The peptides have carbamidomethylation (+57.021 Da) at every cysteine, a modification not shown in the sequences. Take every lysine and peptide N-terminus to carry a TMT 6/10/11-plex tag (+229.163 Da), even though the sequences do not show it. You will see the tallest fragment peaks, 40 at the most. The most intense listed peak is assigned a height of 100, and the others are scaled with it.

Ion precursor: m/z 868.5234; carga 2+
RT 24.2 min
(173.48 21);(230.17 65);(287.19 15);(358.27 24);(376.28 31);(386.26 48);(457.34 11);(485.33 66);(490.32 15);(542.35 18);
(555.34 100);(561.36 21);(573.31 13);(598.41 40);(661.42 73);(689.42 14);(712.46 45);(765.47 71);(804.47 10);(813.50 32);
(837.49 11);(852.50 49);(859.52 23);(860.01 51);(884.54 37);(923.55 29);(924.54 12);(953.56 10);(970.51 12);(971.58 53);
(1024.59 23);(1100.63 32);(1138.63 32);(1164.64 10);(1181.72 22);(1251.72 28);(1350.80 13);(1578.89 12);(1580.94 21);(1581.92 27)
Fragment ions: nothing assigned
Potential peptides: not identified
Observed mass: 1735.032 Da

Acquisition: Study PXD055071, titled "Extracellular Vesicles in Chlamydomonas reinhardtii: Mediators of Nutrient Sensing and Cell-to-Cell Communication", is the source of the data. Organism: Chlamydomonas reinhardtii. Conditions of this sample: material: extracellular vesicles from culture medium. Enzyme: trypsin. For these measurements the instrument was Orbitrap Fusion and fragmentation was done by HCD.